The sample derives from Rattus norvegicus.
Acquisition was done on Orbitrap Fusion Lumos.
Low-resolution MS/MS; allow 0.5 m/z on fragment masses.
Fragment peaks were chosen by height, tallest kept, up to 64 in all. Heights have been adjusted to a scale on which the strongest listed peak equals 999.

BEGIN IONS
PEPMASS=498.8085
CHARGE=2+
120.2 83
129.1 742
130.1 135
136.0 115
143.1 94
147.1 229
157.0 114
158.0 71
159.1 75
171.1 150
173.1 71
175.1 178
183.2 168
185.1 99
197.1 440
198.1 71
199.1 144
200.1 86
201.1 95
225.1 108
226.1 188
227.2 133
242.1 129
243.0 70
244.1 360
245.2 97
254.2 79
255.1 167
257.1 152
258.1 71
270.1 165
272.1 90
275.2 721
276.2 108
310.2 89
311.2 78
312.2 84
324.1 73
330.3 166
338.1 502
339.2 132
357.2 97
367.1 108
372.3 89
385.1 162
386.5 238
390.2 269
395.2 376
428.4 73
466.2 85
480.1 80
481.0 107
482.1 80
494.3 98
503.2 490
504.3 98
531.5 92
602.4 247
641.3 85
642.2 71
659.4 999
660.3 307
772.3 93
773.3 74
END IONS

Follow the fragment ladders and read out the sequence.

The precursor, m/z 498.8085 with charge state 2+, has neutral mass 995.602 Da.

Here is the y series, read from the C-terminus and starting from water plus a proton (19.018):
y1 147.1: +128.1 = K/Q
y2 275.2: +128.1 = K/Q
y3 390.2: +115.0 = D
y4 503.2: +113.0 = L/I
y5 602.4: +99.2 = V
y6 659.4: +57.0 = G
y7 772.3: +112.9 = L/I
Interval from the last y ion to the full peptide (MH+): 224.3 = a gap (could be H + S, in either order)

Reading from the N-terminal end, the b series starts at a proton (1.007):
b2 225.1: +224.1 = a gap (could be H + S, in either order)
b3 338.1: +113.0 = L/I
b4 395.2: +57.1 = G
b5 494.3: +99.1 = V

Combined: <224.1>LGVLD(K/Q)(K/Q). These steps give only the mass of each gap. Read L as L or I.

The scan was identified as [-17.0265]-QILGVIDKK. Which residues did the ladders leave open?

[-17.0265]-QI weighs 224.116, for the gap of 224.1.
The peptide's calculated mass is 995.602 Da.

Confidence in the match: 99%
Assigned peaks:
659.4 → y6
129.1 → y1-H2O
275.2 → y2
338.1 → b3
503.2 → y4
197.1 → a2
395.2 → b4
660.3 → y6 isotope
390.2 → y3
602.4 → y5
147.1 → y1
330.3 → y6++
257.1 → y2-H2O
225.1 → b2
504.3 → y4 isotope
494.3 → b5
772.3 → y7
310.2 → a3